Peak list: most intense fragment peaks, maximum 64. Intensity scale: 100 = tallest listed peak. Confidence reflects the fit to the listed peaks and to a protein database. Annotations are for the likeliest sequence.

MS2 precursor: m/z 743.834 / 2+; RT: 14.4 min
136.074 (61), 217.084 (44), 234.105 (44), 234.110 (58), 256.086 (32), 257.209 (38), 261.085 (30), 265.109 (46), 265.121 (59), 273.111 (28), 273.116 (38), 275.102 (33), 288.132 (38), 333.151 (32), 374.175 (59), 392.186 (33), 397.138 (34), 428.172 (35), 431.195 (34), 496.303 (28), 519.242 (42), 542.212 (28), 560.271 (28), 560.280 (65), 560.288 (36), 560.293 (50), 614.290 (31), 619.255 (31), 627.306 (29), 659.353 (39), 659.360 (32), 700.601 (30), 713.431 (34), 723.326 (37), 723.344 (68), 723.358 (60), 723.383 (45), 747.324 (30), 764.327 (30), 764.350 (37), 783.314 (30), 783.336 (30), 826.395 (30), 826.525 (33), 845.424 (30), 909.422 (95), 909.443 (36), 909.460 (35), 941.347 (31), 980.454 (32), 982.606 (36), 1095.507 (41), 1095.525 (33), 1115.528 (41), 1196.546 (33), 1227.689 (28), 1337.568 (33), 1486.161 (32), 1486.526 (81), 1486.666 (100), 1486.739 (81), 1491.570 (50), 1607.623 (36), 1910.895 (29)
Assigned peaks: 234.110 -> y(2); 764.327 -> y(7); 560.288 -> b(5); 723.344 -> b(6); 909.422 -> b(7); 980.454 -> b(8); 1095.507 -> b(9); 1196.546 -> b(10); 217.084 -> y(2)-NH3; 273.116 -> y(3)-H2O; 659.353 -> b(6)-CH4SO; 1337.568 -> b(12)-NH3; 1486.666 -> precursor; 136.074 -> imm. Y
Possible sequences: {"M[+15.9949]GKNLYWADTGTN": 0.99}
Mods: oxidation on M1; Calculated monoisotopic mass: 1485.6558 Da; Explained intensity: 27%; Cleavages seen: 7 of 12; Species: Homo sapiens; Residues the ladder does not order: M1-L5, T12-N13

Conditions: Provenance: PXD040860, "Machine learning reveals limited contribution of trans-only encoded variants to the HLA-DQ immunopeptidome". Species of origin: Homo sapiens. The peptides were analyzed without enzymatic digestion. The data come from TripleTOF 5600.